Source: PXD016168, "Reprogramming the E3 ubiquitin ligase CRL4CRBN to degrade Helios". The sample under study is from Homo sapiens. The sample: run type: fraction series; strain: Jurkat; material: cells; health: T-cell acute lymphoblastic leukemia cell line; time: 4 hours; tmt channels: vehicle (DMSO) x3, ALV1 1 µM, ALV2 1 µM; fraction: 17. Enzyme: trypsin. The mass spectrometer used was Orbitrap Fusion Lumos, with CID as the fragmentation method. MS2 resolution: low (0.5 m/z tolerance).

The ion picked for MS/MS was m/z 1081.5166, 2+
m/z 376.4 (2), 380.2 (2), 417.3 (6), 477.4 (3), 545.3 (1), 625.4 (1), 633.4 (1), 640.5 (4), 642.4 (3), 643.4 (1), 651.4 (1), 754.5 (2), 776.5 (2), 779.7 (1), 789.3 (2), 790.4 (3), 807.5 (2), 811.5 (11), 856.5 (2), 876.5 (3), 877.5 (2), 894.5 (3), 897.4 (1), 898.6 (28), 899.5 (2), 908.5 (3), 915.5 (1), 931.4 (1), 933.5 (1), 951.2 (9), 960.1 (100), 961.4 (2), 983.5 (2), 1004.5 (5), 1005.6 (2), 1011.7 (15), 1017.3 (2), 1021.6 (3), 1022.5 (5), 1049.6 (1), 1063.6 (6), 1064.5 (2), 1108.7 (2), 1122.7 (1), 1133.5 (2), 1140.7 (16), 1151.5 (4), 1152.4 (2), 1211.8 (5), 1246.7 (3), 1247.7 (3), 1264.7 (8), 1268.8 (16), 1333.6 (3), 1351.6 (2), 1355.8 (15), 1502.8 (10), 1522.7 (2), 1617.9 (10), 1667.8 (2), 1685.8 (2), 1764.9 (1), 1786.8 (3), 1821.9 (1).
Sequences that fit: {"ENPGFDFSGAEISGNYTK[TMT6plex]": "near certain, 99%"}
Modifications: a TMT 6/10/11-plex tag on K18
Molecular formula: C93[13C]4H141N22[15N]O33
Calculated mass: 2161.0167 Da
Precursor error: +0.9 ppm
Explained intensity: 85%
Bond coverage: 14 of 17
From protein: NudC domain-containing protein 2 (NUDCD2, Q8WVJ2)
Protein positions: 130-147
Species: Homo sapiens
Precursor neutral mass: 2161.019 Da
Residues whose order the peaks leave open: E1-N2, P3-F5
Interpreted peaks: {"376.4": "y1", "380.2": "b4-H2O", "477.4": "y2", "545.3": "b5", "640.5": "y3", "642.4": "b6-H2O", "754.5": "y4", "789.3": "b7-H2O", "790.4": "b7-NH3", "811.5": "y5", "876.5": "b8-H2O", "894.5": "b8", "898.6": "y6", "899.5": "y6 iso1", "933.5": "b9-H2O", "951.2": "y16-H2O²⁺", "960.1": "y16²⁺", "1004.5": "b10-H2O", "1011.7": "y7", "1022.5": "b10", "1133.5": "b11-H2O", "1140.7": "y8", "1151.5": "b11", "1152.4": "b11 iso1", "1211.8": "y9", "1246.7": "b12-H2O", "1264.7": "b12", "1268.8": "y10", "1333.6": "b13-H2O", "1351.6": "b13", "1355.8": "y11", "1502.8": "y12", "1522.7": "b15", "1617.9": "y13", "1667.8": "b16-H2O", "1685.8": "b16", "1786.8": "b17"}